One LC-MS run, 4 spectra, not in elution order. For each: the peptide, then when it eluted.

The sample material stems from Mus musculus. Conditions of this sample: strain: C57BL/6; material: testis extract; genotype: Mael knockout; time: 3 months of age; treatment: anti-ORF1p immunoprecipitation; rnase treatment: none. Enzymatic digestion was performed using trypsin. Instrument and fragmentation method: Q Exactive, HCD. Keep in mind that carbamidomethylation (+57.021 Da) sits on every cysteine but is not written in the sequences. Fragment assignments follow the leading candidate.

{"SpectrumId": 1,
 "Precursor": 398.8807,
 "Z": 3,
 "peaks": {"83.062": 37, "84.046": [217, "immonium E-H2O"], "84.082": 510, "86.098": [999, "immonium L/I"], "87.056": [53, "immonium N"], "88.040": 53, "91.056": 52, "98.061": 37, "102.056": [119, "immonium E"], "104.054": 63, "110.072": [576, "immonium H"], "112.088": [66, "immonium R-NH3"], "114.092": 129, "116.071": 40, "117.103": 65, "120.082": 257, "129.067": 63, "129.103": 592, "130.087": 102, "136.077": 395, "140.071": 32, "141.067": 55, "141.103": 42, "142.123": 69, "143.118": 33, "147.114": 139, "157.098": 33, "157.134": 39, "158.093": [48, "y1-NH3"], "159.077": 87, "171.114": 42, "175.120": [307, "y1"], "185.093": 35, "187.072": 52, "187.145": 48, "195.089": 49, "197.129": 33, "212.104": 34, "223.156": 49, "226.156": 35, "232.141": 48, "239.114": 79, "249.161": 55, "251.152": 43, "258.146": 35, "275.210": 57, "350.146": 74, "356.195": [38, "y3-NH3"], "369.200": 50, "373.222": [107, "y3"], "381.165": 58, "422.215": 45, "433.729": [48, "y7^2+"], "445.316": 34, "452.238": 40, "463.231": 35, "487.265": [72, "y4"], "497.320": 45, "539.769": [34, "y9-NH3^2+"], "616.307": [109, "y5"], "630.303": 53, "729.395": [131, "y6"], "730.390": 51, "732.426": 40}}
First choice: VQTHLENPTR - 0.99
Recorded at 19.1 min

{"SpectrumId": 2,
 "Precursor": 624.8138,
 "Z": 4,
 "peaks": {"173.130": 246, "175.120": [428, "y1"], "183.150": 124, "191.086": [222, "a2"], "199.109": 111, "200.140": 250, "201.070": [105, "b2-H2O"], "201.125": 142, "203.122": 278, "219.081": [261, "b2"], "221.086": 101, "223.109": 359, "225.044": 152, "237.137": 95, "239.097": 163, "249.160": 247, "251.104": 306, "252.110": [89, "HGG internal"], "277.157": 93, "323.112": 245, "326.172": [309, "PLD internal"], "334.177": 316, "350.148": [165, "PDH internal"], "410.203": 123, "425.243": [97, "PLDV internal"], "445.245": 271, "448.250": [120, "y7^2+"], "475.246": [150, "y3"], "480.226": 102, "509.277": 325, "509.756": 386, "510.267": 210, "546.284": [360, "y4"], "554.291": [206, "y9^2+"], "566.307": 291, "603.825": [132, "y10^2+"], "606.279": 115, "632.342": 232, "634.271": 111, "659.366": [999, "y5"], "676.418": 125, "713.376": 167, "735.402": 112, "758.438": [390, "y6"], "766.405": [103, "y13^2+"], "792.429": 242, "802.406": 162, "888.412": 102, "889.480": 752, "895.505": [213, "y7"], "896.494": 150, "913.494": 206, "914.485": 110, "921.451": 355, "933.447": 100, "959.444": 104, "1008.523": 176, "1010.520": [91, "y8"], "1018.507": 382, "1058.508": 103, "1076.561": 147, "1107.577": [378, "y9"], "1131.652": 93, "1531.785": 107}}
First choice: MSIASSHGGHPLDVPDHVIAYHR - 0.99
Further peaks fit a co-eluting peptide: VAYISFGPHAGK [z=2] - b3 334.177, y6 566.307, y7 713.376, y9 913.494, y10 1076.561
Recorded at 26.2 min

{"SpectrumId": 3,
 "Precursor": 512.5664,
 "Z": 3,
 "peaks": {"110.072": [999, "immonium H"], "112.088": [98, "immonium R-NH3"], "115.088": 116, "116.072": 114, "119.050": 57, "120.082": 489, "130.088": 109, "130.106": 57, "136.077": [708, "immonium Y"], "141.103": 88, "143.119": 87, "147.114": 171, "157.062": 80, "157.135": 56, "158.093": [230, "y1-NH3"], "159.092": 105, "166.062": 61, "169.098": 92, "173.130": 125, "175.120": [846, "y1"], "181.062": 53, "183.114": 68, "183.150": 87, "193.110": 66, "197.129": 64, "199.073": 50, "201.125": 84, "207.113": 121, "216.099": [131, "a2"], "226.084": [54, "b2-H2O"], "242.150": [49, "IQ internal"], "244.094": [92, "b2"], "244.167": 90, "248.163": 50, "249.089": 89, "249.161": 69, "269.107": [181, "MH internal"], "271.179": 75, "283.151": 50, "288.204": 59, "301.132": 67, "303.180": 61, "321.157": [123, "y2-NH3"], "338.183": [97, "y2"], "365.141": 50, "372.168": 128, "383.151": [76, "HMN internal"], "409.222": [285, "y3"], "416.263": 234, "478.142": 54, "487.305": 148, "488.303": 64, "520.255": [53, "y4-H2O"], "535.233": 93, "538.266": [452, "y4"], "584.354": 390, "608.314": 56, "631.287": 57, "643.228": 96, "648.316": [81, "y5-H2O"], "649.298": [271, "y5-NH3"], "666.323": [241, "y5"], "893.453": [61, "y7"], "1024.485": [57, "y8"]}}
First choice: NEMHMNIQEAYR - 0.99
Recorded at 24.7 min

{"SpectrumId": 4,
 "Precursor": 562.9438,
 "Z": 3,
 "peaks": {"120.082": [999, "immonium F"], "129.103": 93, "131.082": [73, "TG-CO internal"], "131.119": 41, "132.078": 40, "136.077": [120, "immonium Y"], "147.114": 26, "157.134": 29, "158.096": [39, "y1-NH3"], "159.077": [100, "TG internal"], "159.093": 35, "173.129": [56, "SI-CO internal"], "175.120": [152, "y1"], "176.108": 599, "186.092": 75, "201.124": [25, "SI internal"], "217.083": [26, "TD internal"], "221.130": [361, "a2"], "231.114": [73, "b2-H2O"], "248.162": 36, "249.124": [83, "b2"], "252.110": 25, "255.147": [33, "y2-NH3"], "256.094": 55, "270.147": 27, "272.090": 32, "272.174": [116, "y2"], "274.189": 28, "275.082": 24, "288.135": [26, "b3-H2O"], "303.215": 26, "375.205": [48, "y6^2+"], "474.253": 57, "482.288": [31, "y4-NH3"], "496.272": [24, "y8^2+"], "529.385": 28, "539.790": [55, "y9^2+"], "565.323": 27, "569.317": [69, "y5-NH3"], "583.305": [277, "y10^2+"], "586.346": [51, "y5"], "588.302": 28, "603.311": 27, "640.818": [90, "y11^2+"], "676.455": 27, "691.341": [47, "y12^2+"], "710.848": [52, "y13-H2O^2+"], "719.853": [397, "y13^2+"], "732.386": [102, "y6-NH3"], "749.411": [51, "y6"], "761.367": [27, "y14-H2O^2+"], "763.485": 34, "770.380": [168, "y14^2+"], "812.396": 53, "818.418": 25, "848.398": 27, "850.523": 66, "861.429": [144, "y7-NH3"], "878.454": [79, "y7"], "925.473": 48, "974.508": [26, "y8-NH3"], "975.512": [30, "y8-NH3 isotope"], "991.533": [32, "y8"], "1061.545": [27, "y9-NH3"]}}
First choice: FTGTDSSIEYSARPR - 0.99
Recorded at 22.9 min